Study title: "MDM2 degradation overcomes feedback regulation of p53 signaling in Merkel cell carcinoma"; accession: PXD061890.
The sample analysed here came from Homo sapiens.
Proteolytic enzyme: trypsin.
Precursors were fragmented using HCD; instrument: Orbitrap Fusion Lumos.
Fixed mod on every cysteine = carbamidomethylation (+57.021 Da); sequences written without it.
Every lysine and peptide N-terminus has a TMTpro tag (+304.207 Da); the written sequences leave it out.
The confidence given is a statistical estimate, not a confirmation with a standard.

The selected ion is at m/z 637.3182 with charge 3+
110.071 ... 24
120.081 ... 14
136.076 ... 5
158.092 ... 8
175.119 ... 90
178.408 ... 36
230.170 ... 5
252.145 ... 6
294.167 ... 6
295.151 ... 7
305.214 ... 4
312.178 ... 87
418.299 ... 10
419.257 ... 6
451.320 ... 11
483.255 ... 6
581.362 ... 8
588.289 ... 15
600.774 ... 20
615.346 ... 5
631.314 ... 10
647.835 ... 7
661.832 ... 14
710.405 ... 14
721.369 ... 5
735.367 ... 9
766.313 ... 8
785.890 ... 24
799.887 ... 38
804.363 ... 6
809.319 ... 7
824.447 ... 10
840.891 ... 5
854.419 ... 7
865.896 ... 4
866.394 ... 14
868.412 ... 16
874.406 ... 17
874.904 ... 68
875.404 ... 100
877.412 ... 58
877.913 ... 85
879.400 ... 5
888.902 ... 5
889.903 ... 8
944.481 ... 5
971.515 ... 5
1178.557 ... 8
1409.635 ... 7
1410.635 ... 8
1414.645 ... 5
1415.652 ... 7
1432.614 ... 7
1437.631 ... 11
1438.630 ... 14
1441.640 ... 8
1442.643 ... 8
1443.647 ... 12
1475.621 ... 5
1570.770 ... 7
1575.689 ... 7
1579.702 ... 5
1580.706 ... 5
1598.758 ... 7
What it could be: no confident match
Precursor neutral mass: 1908.933 Da